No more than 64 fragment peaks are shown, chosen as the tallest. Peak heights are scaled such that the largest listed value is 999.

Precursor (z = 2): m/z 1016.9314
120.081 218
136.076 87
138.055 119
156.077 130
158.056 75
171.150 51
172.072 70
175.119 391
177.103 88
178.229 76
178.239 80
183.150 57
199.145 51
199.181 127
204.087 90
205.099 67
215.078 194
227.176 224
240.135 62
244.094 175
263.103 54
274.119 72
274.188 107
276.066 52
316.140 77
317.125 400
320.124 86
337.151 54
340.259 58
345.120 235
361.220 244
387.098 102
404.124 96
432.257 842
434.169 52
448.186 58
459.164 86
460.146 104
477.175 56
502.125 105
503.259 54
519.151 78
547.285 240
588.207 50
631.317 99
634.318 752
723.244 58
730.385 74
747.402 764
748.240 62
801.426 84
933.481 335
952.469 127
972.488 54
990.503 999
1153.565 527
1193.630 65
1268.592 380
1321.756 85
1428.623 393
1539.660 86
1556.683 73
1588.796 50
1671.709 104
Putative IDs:
1. [Carbamyl]-NGFDQC[Carbamidomethyl]DYGWLSDASVR (prob. 25%)
2. something else (prob. 75%)
Observed mass: 2031.848 Da
Matched peaks: 120.081 -> Imm-F | 136.076 -> Imm-Y | 158.056 -> b1 | 175.119 -> y1 | 177.103 -> int. GF-CO | 205.099 -> int. GF | 215.078 -> b2 | 244.094 -> int. DQ | 263.103 -> int. FD | 274.188 -> y2 | 276.066 -> int. C[Carbamidomethyl]D | 320.124 -> int. GFD | 345.120 -> b3-NH3 | 361.220 -> y3 | 404.124 -> int. DQC[Carbamidomethyl] | 432.257 -> y4 | 448.186 -> int. GFDQ | 459.164 -> b4-H2O | 460.146 -> b4-NH3 | 477.175 -> b4 | 519.151 -> int. DQC[Carbamidomethyl]D | 547.285 -> y5 | 588.207 -> b5-NH3 | 634.318 -> y6 | 747.402 -> y7 | 748.240 -> b6-NH3 | 933.481 -> y8 | 972.488 -> y9-H2O | 990.503 -> y9 | 1153.565 -> y10 | 1268.592 -> y11 | 1428.623 -> y12 | 1539.660 -> y13-NH3 | 1556.683 -> y13 | 1671.709 -> y14

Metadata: Sample organism: Homo sapiens. Protein digestion was performed with trypsin. Spectra were recorded on Orbitrap Fusion Lumos using HCD fragmentation.